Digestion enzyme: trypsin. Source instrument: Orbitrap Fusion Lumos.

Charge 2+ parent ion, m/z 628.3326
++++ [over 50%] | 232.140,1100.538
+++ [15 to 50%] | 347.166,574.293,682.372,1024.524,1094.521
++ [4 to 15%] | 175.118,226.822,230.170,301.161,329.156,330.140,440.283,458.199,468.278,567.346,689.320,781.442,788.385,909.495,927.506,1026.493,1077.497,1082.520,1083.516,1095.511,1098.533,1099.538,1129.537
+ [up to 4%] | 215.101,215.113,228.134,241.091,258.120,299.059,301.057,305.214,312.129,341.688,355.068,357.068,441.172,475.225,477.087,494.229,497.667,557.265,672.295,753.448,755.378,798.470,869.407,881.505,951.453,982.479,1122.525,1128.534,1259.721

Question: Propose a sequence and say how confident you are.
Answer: (tmtpro)-YVDVQN(deam)GR (very strong)

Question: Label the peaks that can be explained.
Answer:
- y1, 175.12
- internal VD, 215.10
- y2-NH3, 215.11
- internal VQ, 228.13
- y2, 232.14
- tag ion, 305.21
- y3-H2O, 329.16
- y3-NH3, 330.14
- y3, 347.17
- a1, 440.28
- y4-NH3, 458.20
- b1, 468.28
- y4, 475.23
- y5-NH3, 557.27
- b2, 567.35
- y5, 574.29
- y6-NH3, 672.30
- b3, 682.37
- y6, 689.32
- a4, 753.45
- b4, 781.44
- y7, 788.39
- a5, 881.51
- b5, 909.50
- b6, 1024.52

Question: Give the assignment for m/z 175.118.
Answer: For m/z 175.118, the assignment is y1: the last residue (R), charge 1+.

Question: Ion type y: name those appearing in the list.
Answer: y1, y2, y3, y4, y5, y6 and y7.